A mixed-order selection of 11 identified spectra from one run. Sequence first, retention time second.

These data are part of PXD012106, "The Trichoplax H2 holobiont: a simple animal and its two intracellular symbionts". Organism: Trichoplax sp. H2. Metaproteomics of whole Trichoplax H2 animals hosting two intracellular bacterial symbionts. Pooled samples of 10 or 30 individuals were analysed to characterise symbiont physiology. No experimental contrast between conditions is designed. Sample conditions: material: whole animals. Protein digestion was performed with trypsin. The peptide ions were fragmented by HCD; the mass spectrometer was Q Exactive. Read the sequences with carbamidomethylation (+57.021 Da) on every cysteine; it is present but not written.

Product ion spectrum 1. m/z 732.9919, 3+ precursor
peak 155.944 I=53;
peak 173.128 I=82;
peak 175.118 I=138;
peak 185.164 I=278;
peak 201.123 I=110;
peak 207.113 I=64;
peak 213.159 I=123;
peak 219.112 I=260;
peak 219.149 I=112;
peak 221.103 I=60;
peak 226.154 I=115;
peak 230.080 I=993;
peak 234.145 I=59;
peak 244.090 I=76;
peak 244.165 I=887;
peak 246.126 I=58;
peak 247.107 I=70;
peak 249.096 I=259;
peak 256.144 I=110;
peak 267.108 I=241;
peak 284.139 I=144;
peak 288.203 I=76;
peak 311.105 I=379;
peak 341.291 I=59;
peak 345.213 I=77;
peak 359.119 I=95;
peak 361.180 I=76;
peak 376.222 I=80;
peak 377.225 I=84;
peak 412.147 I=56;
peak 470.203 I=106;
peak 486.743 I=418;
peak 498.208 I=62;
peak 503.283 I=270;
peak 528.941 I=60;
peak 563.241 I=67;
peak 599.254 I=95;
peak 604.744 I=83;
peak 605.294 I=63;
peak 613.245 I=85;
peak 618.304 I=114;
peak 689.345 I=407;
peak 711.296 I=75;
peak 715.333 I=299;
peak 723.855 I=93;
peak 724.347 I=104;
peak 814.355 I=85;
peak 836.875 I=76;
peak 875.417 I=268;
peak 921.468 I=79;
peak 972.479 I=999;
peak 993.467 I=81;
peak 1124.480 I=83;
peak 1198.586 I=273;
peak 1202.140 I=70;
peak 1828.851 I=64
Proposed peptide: YM[Oxidation]TLTHSCNTPWADSATPK
Confidence: 0.99
Peaks accounted for: 972.479 [y9], 244.165 [y2], 486.743 [y9++], 689.345 [y7], 311.105 [b2], 503.283 [y5], 875.417 [y8], 284.139 [PW internal], 226.154 [y2-H2O], 618.304 [y6], 256.144 [PW-CO internal], 470.203 [PWAD internal], 613.245 [b10++], 604.744 [b10-NH3++], 345.213 [y3], 836.875 [y15++], 247.107 [b2-CH4SO], 412.147 [b3]
Eluted at 127.7 min

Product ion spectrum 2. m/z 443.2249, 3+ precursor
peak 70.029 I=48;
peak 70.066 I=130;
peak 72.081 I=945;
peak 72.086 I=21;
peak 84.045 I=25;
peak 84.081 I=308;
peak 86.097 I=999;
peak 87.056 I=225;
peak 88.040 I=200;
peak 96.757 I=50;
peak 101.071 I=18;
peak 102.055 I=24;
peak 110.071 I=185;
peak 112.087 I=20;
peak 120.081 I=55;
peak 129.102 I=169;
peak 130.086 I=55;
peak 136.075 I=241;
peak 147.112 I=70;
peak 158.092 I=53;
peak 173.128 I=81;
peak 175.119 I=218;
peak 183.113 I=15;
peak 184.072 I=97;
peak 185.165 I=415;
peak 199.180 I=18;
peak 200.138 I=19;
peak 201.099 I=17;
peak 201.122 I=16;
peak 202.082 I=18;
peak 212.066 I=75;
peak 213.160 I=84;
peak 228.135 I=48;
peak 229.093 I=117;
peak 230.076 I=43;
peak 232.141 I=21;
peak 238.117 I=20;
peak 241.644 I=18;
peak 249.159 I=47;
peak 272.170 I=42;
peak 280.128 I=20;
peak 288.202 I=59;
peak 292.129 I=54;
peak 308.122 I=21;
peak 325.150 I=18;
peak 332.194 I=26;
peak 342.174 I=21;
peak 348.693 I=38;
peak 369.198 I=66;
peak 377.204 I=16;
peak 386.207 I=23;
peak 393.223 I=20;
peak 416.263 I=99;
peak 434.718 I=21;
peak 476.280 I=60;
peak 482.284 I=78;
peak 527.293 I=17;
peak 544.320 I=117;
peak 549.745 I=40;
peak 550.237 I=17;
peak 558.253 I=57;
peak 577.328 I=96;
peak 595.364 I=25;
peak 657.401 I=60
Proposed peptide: VLNDDGHTTSIR
Confidence: 0.99
Peaks accounted for: 86.097 [immonium L/I], 72.081 [immonium V], 185.165 [a2], 87.056 [immonium N], 175.119 [y1], 88.040 [immonium D], 110.071 [immonium H], 577.328 [y5], 213.160 [b2], 173.128 [SI-CO internal], 476.280 [y4], 288.202 [y2], 558.253 [y10++], 158.092 [y1-NH3], 228.135 [LN internal], 230.076 [ND internal], 549.745 [y10-NH3++], 348.693 [y6-H2O++], 386.207 [y7++], 434.718 [y8-H2O++], 112.087 [immonium R-NH3], 200.138 [LN-CO internal], 202.082 [ND-CO internal], 377.204 [y7-H2O++], 201.122 [SI internal], 183.113 [SI-H2O internal]
Further peaks fit a co-eluting peptide: NNLQQLR, charge 2, m/z 443.25; its peaks: 229.093 [b2], 342.174 [b3], 416.263 [y3], 544.320 [y4], 657.401 [y5]
Eluted at 54.7 min

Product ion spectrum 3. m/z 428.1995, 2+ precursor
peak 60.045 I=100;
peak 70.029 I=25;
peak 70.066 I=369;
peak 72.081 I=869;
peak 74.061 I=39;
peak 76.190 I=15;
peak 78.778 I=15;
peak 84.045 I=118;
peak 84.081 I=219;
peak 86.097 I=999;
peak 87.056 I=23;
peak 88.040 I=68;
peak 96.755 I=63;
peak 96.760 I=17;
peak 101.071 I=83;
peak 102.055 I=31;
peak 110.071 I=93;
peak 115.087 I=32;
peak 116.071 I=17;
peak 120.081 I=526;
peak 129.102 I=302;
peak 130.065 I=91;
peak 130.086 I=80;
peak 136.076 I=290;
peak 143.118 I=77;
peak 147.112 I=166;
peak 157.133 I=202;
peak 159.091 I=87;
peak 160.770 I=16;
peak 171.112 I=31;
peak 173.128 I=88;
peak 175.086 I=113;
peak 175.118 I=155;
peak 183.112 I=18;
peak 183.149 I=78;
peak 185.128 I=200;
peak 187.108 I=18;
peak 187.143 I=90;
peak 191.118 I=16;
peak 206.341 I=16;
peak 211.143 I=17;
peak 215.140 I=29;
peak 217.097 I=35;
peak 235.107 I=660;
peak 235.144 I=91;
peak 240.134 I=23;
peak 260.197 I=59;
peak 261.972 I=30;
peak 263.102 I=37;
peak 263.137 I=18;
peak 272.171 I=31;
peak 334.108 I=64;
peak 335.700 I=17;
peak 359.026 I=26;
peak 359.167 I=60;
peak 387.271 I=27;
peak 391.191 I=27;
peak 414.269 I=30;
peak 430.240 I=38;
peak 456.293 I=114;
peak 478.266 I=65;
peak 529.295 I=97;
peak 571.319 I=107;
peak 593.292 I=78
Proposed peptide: DFDAM[Oxidation]LK
Confidence: 0.90
Peaks accounted for: 86.097 [immonium L/I], 235.107 [a2], 120.081 [immonium F], 129.102 [y1-H2O], 84.081 [immonium K-NH3], 147.112 [y1], 529.295 [y5-CH4SO], 130.086 [y1-NH3], 593.292 [y5], 88.040 [a1], 478.266 [y4], 334.108 [DAM[Oxidation] internal], 260.197 [y2], 263.102 [b2], 414.269 [y4-CH4SO]
Eluted at 119.5 min

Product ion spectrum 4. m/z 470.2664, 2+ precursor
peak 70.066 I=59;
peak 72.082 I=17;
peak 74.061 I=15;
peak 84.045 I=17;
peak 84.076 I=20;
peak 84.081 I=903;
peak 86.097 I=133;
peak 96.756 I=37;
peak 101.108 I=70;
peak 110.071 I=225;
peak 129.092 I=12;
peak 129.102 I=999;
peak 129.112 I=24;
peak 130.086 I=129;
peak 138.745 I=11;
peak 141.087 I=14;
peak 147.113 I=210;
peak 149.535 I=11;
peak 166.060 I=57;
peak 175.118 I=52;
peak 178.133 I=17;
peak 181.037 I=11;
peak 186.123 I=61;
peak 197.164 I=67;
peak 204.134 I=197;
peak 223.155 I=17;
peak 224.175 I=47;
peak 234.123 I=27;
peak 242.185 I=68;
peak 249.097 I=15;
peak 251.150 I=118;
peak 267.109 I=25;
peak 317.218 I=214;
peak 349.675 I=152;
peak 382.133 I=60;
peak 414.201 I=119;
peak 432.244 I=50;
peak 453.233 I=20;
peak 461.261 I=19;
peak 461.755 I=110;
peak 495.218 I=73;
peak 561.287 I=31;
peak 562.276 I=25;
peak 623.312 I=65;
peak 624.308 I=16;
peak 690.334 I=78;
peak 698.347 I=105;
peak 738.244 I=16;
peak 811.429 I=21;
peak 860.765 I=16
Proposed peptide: KLHEDLGK
Confidence: 0.99
Peaks accounted for: 129.102 [y1-H2O], 84.081 [immonium K-NH3], 110.071 [immonium H], 317.218 [y3], 147.113 [y1], 204.134 [y2], 349.675 [y6++], 86.097 [immonium L/I], 130.086 [y1-NH3], 461.755 [p-NH3++], 698.347 [y6], 495.218 [LHED internal], 101.108 [a1], 242.185 [b2], 623.312 [b5], 186.123 [y2-H2O], 382.133 [HED internal], 432.244 [y4], 224.175 [b2-H2O], 561.287 [y5], 811.429 [y7], 461.261 [p-H2O++], 84.045 [immonium E-H2O]
Eluted at 37.5 min

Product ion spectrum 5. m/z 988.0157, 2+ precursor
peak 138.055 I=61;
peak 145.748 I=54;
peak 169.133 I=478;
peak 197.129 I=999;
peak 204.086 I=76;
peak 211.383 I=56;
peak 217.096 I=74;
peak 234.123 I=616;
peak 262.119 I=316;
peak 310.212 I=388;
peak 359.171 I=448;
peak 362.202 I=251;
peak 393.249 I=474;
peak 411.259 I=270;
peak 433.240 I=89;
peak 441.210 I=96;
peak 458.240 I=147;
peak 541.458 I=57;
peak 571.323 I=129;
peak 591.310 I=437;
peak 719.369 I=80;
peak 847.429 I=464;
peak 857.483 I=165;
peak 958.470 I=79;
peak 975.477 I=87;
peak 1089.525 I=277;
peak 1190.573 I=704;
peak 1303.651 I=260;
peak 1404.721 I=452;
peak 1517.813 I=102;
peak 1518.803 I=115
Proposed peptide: NFPVITITNQGAQGTASQK
Confidence: 0.99
Peaks accounted for: 197.129 [PV internal], 1190.573 [y12], 234.123 [a2], 169.133 [PV-CO internal], 847.429 [y9], 1404.721 [y14], 359.171 [b3], 591.310 [y6], 310.212 [PVI internal], 262.119 [b2], 1089.525 [y11], 411.259 [PVIT internal], 1303.651 [y13], 362.202 [y3], 458.240 [b4], 571.323 [b5], 441.210 [b4-NH3], 433.240 [y4], 975.477 [y10], 719.369 [y7], 958.470 [y10-NH3]
Eluted at 199.9 min

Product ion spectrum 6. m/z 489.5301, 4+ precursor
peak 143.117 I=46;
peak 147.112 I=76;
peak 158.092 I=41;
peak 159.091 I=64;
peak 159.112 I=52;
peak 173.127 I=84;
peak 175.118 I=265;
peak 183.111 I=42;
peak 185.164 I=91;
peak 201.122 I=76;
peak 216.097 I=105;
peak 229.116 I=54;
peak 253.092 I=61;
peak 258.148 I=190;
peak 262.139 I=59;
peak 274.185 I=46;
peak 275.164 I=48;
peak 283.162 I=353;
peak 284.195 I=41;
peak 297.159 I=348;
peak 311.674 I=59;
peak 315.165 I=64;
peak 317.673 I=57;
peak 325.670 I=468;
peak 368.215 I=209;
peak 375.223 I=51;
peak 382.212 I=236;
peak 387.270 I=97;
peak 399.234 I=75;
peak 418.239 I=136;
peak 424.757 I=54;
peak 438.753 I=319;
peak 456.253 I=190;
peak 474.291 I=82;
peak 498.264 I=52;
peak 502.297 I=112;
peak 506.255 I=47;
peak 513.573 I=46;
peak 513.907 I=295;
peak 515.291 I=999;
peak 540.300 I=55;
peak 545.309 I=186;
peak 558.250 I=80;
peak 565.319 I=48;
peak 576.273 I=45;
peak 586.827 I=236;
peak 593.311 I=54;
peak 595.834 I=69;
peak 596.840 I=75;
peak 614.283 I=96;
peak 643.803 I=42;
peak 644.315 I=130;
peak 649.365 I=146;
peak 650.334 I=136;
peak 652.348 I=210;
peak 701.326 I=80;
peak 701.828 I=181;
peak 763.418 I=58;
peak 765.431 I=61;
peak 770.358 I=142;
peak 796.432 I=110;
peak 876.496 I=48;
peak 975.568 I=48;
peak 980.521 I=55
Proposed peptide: RLEGHGILVNTLHPGSVR
Confidence: 0.99
Peaks accounted for: 515.291 [y5], 325.670 [b6++], 297.159 [b5++], 438.753 [b8++], 175.118 [y1], 586.827 [b11-H2O++], 382.212 [b7++], 652.348 [y6], 258.148 [y5++], 456.253 [b4], 545.309 [b10++], 418.239 [y4], 650.334 [b6], 216.097 [NT internal], 399.234 [b3], 596.840 [y11++], 595.834 [b11++], 315.165 [VNT internal], 765.431 [y7], 763.418 [b7], 317.673 [y6-H2O++], 980.521 [y9], 540.300 [y10++], 593.311 [b5], 498.264 [y5-NH3], 975.568 [b9], 565.319 [a5], 876.496 [b8], 274.185 [y2], 158.092 [y1-NH3], 284.195 [GIL internal]
Eluted at 405.2 min

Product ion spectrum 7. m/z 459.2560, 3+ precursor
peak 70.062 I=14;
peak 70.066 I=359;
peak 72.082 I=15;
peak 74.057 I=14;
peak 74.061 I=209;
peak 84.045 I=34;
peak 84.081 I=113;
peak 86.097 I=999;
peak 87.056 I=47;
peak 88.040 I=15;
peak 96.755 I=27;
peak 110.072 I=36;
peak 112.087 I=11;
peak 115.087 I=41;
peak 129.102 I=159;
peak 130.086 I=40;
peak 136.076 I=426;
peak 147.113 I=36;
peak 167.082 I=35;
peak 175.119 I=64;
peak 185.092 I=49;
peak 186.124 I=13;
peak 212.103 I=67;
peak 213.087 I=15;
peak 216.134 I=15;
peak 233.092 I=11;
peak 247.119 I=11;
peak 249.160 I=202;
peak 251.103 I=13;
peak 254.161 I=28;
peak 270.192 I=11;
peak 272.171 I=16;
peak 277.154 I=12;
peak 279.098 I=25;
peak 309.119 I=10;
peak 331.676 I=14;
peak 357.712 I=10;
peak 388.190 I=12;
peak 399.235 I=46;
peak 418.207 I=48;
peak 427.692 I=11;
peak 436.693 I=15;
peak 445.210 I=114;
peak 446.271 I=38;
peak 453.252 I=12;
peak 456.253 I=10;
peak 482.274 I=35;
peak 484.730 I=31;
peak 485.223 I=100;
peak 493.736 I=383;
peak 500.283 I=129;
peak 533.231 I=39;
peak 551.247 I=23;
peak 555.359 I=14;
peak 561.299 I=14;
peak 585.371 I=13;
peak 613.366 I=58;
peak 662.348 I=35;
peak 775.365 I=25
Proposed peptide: RLETLTTDNGKK
Confidence: 0.99
Peaks accounted for: 86.097 [immonium L/I], 74.061 [y1++], 129.102 [y1-H2O], 500.283 [b4], 84.081 [immonium K-NH3], 613.366 [b5], 87.056 [immonium N], 399.235 [b3], 130.086 [y1-NH3], 446.271 [y4], 147.113 [y1], 482.274 [b4-H2O], 662.348 [y6], 84.045 [immonium E-H2O], 88.040 [immonium D], 331.676 [y6++], 561.299 [y5], 585.371 [a5], 453.252 [p-H2O+++], 112.087 [immonium R-NH3], 270.192 [b2], 357.712 [b6++]
Eluted at 42.4 min

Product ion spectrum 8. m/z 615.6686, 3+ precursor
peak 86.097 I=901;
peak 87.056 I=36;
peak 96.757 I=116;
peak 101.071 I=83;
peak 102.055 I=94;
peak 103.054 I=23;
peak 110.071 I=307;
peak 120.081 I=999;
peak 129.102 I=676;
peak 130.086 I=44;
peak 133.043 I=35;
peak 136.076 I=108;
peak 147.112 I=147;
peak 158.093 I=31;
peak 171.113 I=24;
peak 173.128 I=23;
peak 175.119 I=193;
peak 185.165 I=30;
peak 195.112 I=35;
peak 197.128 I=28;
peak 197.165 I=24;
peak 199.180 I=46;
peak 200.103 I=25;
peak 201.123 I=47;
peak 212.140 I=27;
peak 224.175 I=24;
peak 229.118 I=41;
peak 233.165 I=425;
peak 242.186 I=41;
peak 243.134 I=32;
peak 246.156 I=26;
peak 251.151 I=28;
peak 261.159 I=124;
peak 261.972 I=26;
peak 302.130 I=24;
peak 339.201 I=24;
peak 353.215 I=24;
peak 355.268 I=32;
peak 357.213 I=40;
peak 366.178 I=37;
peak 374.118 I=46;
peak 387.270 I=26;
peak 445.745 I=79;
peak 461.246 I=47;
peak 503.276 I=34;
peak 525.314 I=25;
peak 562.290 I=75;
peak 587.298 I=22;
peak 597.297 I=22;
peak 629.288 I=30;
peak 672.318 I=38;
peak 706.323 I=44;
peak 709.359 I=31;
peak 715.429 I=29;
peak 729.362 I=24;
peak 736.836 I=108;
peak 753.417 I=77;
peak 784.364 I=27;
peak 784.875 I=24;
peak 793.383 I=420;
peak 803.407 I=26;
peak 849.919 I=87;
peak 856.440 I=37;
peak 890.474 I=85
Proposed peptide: KLDEEVAAVHLDHLGAK
Confidence: 0.99
Peaks accounted for: 86.097 [immonium L/I], 129.102 [y1-H2O], 110.071 [immonium H], 147.112 [y1], 102.055 [immonium E], 890.474 [y8], 445.745 [y8++], 753.417 [y7], 201.123 [y2-NH3], 374.118 [DEE internal], 130.086 [y1-NH3], 242.186 [b2], 357.213 [b3], 366.178 [HLD internal], 856.440 [b8], 525.314 [y5], 339.201 [b3-H2O], 224.175 [b2-H2O]
Eluted at 380.8 min

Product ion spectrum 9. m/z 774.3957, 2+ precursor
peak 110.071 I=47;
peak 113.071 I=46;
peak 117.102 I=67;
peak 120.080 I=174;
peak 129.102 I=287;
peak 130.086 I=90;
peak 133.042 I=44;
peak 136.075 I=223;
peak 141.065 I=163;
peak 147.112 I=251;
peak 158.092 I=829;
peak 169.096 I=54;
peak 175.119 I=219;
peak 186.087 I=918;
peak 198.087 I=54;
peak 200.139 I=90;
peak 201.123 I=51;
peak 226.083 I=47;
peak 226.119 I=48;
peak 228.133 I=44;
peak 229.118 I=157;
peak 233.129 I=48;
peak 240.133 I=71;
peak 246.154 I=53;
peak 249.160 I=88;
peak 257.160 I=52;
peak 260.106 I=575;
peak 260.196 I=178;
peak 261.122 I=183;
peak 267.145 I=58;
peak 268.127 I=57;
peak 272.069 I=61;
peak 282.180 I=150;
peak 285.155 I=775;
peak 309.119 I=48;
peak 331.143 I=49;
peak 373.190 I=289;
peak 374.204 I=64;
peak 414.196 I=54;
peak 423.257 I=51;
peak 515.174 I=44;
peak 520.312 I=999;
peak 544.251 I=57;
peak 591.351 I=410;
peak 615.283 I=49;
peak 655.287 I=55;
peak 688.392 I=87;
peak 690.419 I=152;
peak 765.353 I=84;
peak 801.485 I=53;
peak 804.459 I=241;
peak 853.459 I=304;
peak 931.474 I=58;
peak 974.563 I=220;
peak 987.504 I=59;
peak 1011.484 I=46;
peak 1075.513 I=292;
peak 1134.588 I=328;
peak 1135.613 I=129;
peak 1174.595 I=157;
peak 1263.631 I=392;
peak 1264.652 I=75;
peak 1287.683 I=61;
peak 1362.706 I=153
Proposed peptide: NAVECGLNVAPYIK
Confidence: 0.99
Peaks accounted for: 520.312 [y4], 186.087 [b2], 158.092 [a2], 285.155 [b3], 591.351 [y5], 1263.631 [y11], 1134.588 [y10], 129.102 [y1-H2O], 147.112 [y1], 804.459 [y7], 136.075 [immonium Y], 974.563 [y9], 261.122 [PY internal], 260.196 [y2], 229.118 [VE internal], 1362.706 [y12], 690.419 [y6], 130.086 [y1-NH3], 200.139 [LN-CO internal], 374.204 [PYI internal], 267.145 [b3-H2O], 268.127 [b3-NH3], 169.096 [AP internal], 414.196 [b4], 257.160 [a3], 423.257 [y3], 201.123 [VE-CO internal], 331.143 [CGL internal], 233.129 [PY-CO internal], 228.133 [LN internal], 133.042 [immonium C(cam)]
Eluted at 202.6 min

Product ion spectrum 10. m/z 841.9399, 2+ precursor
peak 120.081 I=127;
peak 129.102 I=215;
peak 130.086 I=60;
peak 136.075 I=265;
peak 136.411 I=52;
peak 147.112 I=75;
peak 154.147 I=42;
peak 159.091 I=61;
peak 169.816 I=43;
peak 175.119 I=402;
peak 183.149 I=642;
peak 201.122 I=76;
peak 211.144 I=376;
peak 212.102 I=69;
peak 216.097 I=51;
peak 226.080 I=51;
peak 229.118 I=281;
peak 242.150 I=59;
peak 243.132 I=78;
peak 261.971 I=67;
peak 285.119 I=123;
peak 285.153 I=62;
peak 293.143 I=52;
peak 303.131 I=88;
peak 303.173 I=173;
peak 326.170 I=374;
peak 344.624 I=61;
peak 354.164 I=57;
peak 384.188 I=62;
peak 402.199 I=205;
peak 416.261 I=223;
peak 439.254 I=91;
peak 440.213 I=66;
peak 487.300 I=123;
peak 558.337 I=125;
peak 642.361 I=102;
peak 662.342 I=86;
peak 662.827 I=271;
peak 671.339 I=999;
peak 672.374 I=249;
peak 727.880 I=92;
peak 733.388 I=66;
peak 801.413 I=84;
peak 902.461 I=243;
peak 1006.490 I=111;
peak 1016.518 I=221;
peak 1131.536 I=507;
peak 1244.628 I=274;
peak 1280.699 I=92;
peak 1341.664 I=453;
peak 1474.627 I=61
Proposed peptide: LDLPIDNTENAAIQR
Confidence: 0.99
Peaks accounted for: 671.339 [y12++], 183.149 [LP-CO internal], 1131.536 [y10], 1341.664 [y12], 175.119 [y1], 211.144 [LP internal], 326.170 [DLP internal], 229.118 [b2], 1244.628 [y11], 662.827 [y12-NH3++], 672.374 [y6], 902.461 [y8], 416.261 [y3], 1016.518 [y9], 303.173 [y2], 558.337 [y5], 487.300 [y4], 727.880 [y13++], 439.254 [b4], 662.342 [y12-H2O++], 801.413 [y7], 201.122 [a2], 440.213 [PIDN internal], 242.150 [IQ internal], 216.097 [NT internal]
Eluted at 212.5 min

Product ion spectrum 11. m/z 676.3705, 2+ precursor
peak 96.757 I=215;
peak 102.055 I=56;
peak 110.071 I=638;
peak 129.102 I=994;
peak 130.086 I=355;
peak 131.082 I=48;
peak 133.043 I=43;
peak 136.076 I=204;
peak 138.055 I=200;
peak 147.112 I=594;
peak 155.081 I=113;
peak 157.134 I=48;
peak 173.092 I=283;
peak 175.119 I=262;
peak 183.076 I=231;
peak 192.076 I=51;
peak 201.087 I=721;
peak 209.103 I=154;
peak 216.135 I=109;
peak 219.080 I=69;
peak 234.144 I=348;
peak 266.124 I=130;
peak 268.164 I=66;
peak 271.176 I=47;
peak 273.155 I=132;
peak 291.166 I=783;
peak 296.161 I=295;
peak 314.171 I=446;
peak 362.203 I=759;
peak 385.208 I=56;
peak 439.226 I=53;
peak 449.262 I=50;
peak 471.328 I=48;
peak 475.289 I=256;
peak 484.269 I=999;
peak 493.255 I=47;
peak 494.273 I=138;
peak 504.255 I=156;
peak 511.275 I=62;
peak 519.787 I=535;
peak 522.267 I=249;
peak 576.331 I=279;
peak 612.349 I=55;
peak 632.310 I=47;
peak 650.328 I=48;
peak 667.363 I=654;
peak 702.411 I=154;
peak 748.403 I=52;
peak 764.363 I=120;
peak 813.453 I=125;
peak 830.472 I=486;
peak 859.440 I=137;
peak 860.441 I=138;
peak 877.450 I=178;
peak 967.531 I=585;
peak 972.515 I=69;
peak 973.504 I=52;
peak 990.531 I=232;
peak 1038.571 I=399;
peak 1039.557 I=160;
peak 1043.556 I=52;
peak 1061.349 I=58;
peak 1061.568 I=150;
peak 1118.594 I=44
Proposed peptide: EALAHQNLLAGSK
Confidence: 0.99
Peaks accounted for: 484.269 [y9++], 129.102 [y1-H2O], 291.166 [y3], 362.203 [y4], 201.087 [b2], 667.363 [p-H2O++], 110.071 [immonium H], 147.112 [y1], 967.531 [y9], 519.787 [y10++], 830.472 [y8], 314.171 [b3], 1038.571 [y10], 130.086 [y1-NH3], 234.144 [y2], 296.161 [b3-H2O], 173.092 [a2], 576.331 [y11++], 475.289 [y5], 522.267 [b5], 990.531 [b9], 183.076 [b2-H2O], 877.450 [b8], 504.255 [b5-H2O], 209.103 [AH internal], 702.411 [y7], 1061.568 [b10], 860.441 [b8-H2O 13C], 494.273 [a5], 859.440 [b8-H2O], 273.155 [y3-H2O], 266.124 [HQ internal], 813.453 [y8-NH3], 764.363 [b7], 216.135 [y2-H2O], 972.515 [b9-H2O], 511.275 [y10-NH3++], 102.055 [a1], 385.208 [b4], 439.226 [b8++], 1043.556 [b10-H2O], 973.504 [b9-NH3], 650.328 [b6], 632.310 [b6-H2O], 493.255 [HQNL internal], 1118.594 [b11]
Eluted at 81.4 min